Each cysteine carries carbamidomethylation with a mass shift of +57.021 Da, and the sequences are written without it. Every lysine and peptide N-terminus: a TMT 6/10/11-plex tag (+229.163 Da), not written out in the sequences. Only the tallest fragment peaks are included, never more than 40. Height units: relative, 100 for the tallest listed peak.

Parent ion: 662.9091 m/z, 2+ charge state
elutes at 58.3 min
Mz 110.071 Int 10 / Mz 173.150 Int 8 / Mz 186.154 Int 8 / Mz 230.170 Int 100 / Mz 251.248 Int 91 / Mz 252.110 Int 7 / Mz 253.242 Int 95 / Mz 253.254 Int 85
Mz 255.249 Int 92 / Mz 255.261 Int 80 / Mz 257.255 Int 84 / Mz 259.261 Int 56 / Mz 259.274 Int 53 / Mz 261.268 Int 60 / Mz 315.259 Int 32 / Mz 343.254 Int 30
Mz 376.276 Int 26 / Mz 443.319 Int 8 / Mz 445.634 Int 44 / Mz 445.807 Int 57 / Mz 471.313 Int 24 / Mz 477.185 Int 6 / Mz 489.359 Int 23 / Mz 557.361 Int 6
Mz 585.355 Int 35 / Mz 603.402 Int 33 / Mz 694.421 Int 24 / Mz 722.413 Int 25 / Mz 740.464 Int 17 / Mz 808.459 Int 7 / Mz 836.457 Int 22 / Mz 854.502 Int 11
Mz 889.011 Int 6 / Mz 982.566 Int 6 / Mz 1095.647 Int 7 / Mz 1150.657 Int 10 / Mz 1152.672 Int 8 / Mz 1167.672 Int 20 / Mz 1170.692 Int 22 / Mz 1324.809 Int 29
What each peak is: 376.276: y(1) +K, 489.359: y(2) +I, 603.402: y(3) +N, 740.464: y(4) +H, 854.502: y(5) +N, 982.566: y(6) +Q, 343.254: b(1) +L, 471.313: b(2) +Q, 585.355: b(3) +N, 722.413: b(4) +H, 836.457: b(5) +N, 315.259: a(1), 443.319: a(2), 557.361: a(3), 694.421: a(4), 808.459: a(5), 1324.809: prec, 110.071: immonium H, 230.170: intact tag
Hits: {"LQNHNIK": 0.99}
Chemical formula: C53[13C]8H103N15[15N]2O15; Precursor mass error: +0.6 ppm; Backbone bonds with an ion: 6 of 6; Neutral mass: 1323.804 Da; Residues whose order the peaks leave open: none

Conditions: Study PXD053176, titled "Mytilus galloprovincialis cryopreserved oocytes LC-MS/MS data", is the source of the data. Sample species: Mytilus galloprovincialis. The sample: material: oocytes; multiplexed conditions: seawater control, DMSO 1.5 M, ethylene glycol 1.5 M, each cryoprotectant with flash freezing or monitored slow freezing; fraction: 6. Proteins were subjected to digestion with trypsin. Which instrument? LTQ Orbitrap Elite.